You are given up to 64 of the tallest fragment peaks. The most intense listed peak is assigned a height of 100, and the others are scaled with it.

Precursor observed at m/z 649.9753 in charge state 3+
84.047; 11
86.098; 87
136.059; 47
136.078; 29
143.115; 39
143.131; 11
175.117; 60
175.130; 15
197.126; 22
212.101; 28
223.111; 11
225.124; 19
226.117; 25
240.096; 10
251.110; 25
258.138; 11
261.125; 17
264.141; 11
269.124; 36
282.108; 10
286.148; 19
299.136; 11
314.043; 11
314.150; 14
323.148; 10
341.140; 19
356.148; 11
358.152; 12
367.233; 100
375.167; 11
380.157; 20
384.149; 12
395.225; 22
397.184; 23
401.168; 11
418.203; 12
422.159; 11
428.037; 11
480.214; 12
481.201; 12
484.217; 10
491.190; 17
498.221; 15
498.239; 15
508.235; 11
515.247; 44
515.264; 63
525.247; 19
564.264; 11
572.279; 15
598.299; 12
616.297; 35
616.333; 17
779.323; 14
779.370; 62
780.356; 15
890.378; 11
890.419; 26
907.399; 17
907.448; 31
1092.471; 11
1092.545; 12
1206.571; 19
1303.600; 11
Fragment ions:
| m/z | ion |
|---|---|
| 175.117 | y1 |
| 418.203 | y3 |
| 515.264 | y4 |
| 616.297 | y5 |
| 779.370 | y6 |
| 1206.571 | y10 |
| 1303.600 | y11 |
| 225.124 | b2 |
| 395.225 | b4 |
| 498.239 | y4-NH3 |
| 598.299 | y5-H2O |
| 197.126 | a2 |
| 367.233 | a4 |
| 269.124 | internal PNG |
| 299.136 | internal SPN |
| 397.184 | internal PNGQ |
| 86.098 | imm L/I |
| 136.078 | imm Y |
Proposed peptide: [Gln->pyro-Glu]-QIGIYSPNGQQYTPQDR
How sure: 0.99
Modified residues: cyclisation to pyroglutamate on the N-terminus; Formula: C85H126N24O29; Theoretical neutral mass: 1946.9123 Da; Precursor error: -4.2 ppm; Intensity explained: 46%; Backbone bonds with an ion: 9 of 16; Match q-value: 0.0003

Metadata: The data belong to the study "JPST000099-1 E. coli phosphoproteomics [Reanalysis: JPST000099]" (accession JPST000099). The sample was sourced from Escherichia coli. Conditions of this sample: extract: phosphopeptide enrichment. The protease used was trypsin. Analysis was carried out on TripleTOF 5600.